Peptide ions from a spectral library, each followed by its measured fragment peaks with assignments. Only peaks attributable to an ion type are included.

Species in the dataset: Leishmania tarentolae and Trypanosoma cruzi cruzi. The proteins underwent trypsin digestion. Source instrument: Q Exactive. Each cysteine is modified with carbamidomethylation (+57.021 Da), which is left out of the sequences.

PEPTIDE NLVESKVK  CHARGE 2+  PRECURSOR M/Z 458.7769
72.081 28.0% <immonium V>; 86.097 28.0% <immonium L/I>; 129.102 19.0% <y1-18>; 147.113 12.4% <y1>; 200.139 100.0% <a2>; 216.135 14.6% <internal-SK>; 228.134 32.8% <b2>; 229.116 7.4% <internal-VE>;
246.181 9.5% <y2>; 444.244 12.2% <internal-VESK>; 461.311 9.2% <y4>; 590.352 23.4% <y5>; 689.420 41.8% <y6>
Chance of being right: 99%

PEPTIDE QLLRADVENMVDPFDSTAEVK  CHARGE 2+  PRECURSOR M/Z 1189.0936
246.180 27.6% <y2>; 360.154 11.0% <internal-DPF>; 375.225 9.0% <y3>; 446.260 10.1% <y4>; 447.186 5.0% <internal-PFDS>; 475.183 6.3% <internal-DPFD>; 634.339 28.9% <y6>; 697.399 10.6% <b6>;
749.366 5.9% <y7>; 796.465 6.6% <b7>; 925.506 5.5% <b8>; 975.482 7.0% <y9-18>; 993.492 72.1% <y9>; 1039.558 7.7% <b9>; 1108.514 5.8% <y10>; 1252.645 6.5% <b11-17>;
1269.653 27.0% <b11>; 1366.669 8.1% <b12-18>; 1367.673 19.6% <b12-17>; 1384.692 100.0% <b12>; 1743.836 12.5% <b15>
Chance of being right: 99%